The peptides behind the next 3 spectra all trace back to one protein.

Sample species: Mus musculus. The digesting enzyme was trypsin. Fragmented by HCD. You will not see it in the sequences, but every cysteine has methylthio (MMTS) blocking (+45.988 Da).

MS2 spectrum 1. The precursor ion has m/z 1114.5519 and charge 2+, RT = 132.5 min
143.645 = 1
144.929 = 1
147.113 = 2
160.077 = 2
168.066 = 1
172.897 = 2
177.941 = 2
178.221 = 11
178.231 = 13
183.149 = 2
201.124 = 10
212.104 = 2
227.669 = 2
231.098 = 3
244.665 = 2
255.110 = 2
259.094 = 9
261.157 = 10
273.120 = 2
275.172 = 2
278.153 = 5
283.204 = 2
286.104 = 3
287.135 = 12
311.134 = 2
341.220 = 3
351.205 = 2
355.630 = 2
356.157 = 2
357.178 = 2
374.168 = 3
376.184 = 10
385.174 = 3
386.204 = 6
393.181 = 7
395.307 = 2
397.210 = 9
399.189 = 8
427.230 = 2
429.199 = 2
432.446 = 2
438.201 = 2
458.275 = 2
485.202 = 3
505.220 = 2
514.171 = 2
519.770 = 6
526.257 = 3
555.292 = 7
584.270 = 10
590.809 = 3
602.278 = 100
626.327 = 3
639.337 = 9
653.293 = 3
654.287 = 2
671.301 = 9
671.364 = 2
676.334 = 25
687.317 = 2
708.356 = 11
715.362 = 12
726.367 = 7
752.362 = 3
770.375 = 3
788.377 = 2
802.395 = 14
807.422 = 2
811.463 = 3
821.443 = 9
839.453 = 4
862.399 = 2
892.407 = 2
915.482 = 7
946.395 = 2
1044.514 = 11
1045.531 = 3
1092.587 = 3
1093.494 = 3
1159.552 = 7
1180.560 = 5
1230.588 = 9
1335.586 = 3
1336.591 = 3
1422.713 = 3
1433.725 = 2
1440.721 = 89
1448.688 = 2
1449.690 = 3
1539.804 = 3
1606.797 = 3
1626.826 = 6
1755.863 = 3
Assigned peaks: y1 +K = 147.113, y3 +GG = 261.157, y4 +D = 376.184, y5 +E = 505.220, y7 +LP = 715.362, y8 +S = 802.395, y9 +L = 915.482, y10 +E = 1044.514, y11 +D = 1159.552, y12 +A = 1230.588, y14 +PL = 1440.721, y15 +V = 1539.804, y17 +ES = 1755.863, b2 +VT = 201.124, b4 +GQ = 386.204, b6 +SE = 602.278, b8 +SV = 788.377, b16 = 1626.826, y14-H2O = 1422.713, b6-H2O = 584.270, b7-H2O = 671.301, b8-H2O = 770.375, int(GQS-H2O) = 255.110, int(GQS) = 273.120, int(TGQ) = 287.135, int(TGQS) = 374.168, int(PLAD) = 397.210, int(LADE) = 429.199, int(PLADEL) = 639.337
Putative IDs:
1) VTGQSESVPLADELSLPEDGGK - 99%

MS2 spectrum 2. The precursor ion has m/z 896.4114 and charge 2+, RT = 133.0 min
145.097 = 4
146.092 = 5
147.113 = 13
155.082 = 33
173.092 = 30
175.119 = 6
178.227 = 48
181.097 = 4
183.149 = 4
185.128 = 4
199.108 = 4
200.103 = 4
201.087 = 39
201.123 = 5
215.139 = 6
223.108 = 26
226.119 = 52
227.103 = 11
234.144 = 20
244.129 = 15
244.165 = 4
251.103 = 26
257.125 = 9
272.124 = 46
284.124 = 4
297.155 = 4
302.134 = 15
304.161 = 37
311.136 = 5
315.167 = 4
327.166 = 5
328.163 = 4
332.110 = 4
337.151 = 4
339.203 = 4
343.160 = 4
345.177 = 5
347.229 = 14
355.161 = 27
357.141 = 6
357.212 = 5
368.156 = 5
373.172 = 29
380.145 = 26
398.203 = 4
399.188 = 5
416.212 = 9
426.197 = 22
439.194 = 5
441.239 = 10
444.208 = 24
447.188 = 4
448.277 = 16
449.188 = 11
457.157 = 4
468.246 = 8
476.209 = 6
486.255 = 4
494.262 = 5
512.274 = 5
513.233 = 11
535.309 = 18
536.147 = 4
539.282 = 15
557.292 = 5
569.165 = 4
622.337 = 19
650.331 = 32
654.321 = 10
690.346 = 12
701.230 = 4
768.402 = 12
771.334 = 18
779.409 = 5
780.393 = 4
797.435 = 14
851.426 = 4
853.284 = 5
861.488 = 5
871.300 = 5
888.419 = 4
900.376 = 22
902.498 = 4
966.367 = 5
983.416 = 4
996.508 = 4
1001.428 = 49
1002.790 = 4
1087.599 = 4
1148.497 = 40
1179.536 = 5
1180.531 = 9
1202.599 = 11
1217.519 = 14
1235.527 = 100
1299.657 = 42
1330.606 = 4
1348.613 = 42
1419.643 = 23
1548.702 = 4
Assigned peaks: y1 +K = 147.113, y2 +S = 234.144, y3 +I = 347.229, y4 +T = 448.277, y5 +S = 535.309, y6 +S = 622.337, y7 +C = 771.334, y8 +E = 900.376, y9 +T = 1001.428, y10 +F = 1148.497, y11 +S = 1235.527, y12 +L = 1348.613, y13 +A = 1419.643, y14 +E = 1548.702, b2 +AT = 173.092, b3 +A = 244.129, b4 +E = 373.172, b5 +A = 444.208, b6 +L = 557.292, y9-H2O = 983.416, y11-H2O = 1217.519, y12-H2O = 1330.606, b2-H2O = 155.082, b3-H2O = 226.119, b4-H2O = 355.161, b5-H2O = 426.197, b6-H2O = 539.282, a2 = 145.097, a4 = 345.177, a5 = 416.212, int(AL) = 185.128, int(AE) = 201.087, int(LS) = 201.123, int(TI) = 215.139, int(AEA) = 272.124, int(TAE-H2O) = 284.124, int(TAE) = 302.134
Putative IDs:
1) ATAEALSFTECSSTISK - 99%

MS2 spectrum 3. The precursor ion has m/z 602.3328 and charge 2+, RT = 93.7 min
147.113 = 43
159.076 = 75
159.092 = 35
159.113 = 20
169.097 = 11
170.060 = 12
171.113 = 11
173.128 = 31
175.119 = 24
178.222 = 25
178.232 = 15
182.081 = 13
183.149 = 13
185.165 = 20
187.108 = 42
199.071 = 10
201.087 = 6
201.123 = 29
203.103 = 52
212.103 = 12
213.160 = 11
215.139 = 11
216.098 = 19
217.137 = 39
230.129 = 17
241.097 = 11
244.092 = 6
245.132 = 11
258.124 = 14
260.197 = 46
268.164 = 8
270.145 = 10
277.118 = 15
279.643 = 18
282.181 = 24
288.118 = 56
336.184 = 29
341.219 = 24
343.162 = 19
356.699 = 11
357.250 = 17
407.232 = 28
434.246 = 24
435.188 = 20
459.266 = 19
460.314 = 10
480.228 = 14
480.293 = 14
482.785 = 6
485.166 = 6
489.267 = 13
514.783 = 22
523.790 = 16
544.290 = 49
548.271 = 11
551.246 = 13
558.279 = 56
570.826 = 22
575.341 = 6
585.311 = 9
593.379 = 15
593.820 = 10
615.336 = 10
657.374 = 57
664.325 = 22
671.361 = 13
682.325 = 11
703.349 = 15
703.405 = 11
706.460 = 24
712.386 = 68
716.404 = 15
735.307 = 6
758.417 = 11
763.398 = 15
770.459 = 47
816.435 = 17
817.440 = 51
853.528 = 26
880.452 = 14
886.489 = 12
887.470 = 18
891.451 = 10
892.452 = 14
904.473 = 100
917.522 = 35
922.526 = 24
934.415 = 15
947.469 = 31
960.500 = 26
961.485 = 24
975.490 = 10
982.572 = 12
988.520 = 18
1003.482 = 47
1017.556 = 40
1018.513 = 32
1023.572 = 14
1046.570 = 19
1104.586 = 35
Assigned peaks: y1 +K = 147.113, y2 +I = 260.197, y4 +ND = 489.267, y7 +SQL = 817.440, y8 +S = 904.473, y9 +L = 1017.556, y10 +S = 1104.586, b2 +VS = 187.108, y6-H2O++ = 356.699, y10-NH3++ = 544.290, b2-H2O = 169.097, b3-H2O = 282.181, a2 = 159.113, p-NH3++ = 593.820, int(LND) = 343.162
Putative IDs:
1) VSLSSQLNDIK - 99%

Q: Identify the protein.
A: ATPase family AAA domain-containing protein 5 (Atad5, Q4QY64).